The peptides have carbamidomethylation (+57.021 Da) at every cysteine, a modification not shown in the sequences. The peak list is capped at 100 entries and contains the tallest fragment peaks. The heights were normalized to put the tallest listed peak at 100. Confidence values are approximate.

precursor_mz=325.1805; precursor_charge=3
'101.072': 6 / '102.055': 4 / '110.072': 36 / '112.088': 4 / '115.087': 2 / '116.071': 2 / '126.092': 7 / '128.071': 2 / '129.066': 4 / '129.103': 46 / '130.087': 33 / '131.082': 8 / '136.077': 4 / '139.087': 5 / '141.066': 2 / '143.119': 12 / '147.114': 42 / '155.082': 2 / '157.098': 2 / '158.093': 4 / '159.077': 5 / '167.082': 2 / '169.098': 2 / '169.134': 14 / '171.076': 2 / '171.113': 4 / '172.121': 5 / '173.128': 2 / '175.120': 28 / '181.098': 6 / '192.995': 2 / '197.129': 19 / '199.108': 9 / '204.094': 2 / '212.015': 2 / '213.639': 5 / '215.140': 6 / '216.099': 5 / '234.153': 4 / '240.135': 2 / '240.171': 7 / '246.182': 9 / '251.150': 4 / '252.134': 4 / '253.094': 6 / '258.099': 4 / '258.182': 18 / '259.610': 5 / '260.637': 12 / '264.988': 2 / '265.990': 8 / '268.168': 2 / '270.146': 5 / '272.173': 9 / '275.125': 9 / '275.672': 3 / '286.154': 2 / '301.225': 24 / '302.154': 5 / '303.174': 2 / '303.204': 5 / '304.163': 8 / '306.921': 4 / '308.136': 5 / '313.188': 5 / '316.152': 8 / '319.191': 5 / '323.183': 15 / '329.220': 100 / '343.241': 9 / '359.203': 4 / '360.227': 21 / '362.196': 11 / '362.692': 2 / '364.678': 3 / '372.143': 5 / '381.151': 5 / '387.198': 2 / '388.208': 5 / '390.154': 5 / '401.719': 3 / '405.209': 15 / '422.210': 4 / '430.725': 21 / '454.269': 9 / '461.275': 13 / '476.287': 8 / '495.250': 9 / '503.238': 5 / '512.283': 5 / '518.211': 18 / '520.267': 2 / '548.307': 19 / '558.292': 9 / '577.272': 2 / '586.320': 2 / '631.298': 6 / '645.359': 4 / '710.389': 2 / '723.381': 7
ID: [+42.0106]-KSAPSTGGVK [0.90]
PTMs: acetylation on the N-terminus
Error: -4.4 ppm
Matched intensity: 28%
Bonds covered: 8 of 9
Source protein: Histone H3.3 (H3-3A, P84243)
Order not shown by the fragments: S2-A3
Assignments: y1-18 = 129.103, y1-17 = 130.087, a1 = 143.119, y1 = 147.114, b1 = 171.113, internal TGG = 216.099, b2-18 = 240.135, y2 = 246.182, y3 = 303.204, y7^2+ = 323.183, y4 = 360.227, b9-18^2+ = 405.209, y5 = 461.275, y6 = 548.307, y7 = 645.359
Likely also present: IHHDQPVK (3+, m/z 325.18): b2 = 251.150, b3 = 388.208, b4 = 503.238, y5 = 586.320, b5 = 631.298, y6 = 723.381

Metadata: In terms of species, the sample is from Homo sapiens. Recorded for this sample: material: colorectal tissue, microdissected cells (FFPE); clinical group: cancer. Digestion was done with trypsin. The fragmentation method was HCD.